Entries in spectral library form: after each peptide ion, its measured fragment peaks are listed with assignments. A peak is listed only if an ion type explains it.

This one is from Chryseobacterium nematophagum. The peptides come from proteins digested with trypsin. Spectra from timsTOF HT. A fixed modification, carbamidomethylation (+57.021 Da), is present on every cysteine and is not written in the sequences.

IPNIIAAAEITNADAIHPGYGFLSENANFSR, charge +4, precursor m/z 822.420
438.271 251 b4
509.310 106 int(PNIIA)
523.260 154 y4
551.355 141 b5
580.344 159 int(PNIIAA)
594.301 220 y5
622.390 108 b6
665.436 81 a7
693.425 217 b7
708.339 215 y6
764.464 307 b8
837.388 252 y7
893.512 999 b9
924.416 400 y8
1006.591 246 b10
1089.638 159 b11-H2O
1107.643 149 b11
1216.627 101 b24-H2O 2+
1292.721 99 b13
1558.729 116 y14
1643.835 209 prec 2+
1994.930 560 y18
2065.981 419 y19
2163.007 155 y20-NH3
2180.020 862 y20
2233.136 109 b22-NH3
2250.164 285 b22
2281.060 874 y21
2363.254 145 b23
2376.107 110 y22-H2O
2394.148 81 y22
Reliability: near certain, 98%